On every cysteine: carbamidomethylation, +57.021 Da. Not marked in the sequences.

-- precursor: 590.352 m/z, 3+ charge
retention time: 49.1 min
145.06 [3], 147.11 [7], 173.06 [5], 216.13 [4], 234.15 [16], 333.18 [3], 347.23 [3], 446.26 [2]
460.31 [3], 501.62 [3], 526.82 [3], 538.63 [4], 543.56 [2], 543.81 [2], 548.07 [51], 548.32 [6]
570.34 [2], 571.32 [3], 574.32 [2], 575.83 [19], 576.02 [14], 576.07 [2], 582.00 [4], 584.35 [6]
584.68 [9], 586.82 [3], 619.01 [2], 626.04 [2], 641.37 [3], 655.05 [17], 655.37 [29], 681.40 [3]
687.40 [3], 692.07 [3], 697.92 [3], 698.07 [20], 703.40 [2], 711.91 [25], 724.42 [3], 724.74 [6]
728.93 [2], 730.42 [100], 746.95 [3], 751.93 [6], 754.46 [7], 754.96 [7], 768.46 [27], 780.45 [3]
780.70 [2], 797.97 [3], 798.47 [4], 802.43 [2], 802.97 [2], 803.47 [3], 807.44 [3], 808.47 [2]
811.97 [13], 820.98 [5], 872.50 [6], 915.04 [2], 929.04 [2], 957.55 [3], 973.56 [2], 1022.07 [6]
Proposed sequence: (carb)-IRGSLARAALQELLSK (confidence 70%)
Assignments: {"y1": 147.11, "y2-H2O": 216.13, "y2": 234.15, "y3": 347.23, "y4": 460.31, "b10++": 526.82, "b5": 570.34, "precursor-H2O+++": 584.35, "precursor-H2O+++ M+1": 584.68, "b6": 641.37, "b12++": 655.37, "b13-NH3++": 703.40, "b13++": 711.91, "y14++": 728.93, "b14++": 768.46, "b7-NH3": 780.45, "y15-H2O++": 797.97, "y15-NH3++": 798.47, "b15-H2O++": 802.97, "b15-NH3++": 803.47, "b15++": 811.97}

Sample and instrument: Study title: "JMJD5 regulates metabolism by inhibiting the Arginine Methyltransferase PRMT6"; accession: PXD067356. Organisms in this study: Homo sapiens and Mus musculus. Experimental condition: genotype: JMJD5 wild type. The digestion used trypsin. Instrument: Orbitrap Fusion Lumos, HCD.